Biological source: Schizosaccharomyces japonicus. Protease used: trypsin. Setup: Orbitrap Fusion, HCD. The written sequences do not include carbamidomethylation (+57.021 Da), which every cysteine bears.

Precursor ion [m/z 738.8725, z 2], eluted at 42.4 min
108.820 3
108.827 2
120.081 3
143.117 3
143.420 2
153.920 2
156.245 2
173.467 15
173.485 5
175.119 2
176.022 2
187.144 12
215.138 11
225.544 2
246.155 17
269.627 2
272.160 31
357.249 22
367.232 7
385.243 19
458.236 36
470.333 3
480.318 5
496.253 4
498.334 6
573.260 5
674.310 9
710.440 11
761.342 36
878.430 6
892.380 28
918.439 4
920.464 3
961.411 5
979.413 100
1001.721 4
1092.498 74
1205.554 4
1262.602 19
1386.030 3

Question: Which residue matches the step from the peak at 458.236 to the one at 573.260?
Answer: The residue mass of aspartate (D) is 115.027, which matches the gap of 115.024.

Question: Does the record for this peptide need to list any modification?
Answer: No, none.

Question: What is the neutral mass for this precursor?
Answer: The neutral mass is 1475.730 Da, from (m/z − 1.00728) × 2.

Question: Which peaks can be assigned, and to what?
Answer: y1 175.12 | y2 246.16 | y4 458.24 | y5 573.26 | y6 674.31 | y7 761.34 | y8 892.38 | y9 979.41 | y10 1092.50 | y12 1262.60 | b2 215.14 | b3 272.16 | b4 385.24 | y9-H2O 961.41 | b4-H2O 367.23 | b5-H2O 480.32 | a2 187.14 | a4 357.25

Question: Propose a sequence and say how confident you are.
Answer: TLGIISMSTDPDAR
Chance of being right: 99%
Not ruled out: none

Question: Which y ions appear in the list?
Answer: y1, y2, y4, y5, y6, y7, y8, y9, y10 and y12.

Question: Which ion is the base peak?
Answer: The annotation at m/z 979.413 is y9, which stands for the last 9 residues (SMSTDPDAR), charge 1+.

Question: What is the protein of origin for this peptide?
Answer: Ornithine aminotransferase (car2, B6JVS7), residues 151 to 164.

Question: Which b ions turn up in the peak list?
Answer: b2, b3 and b4.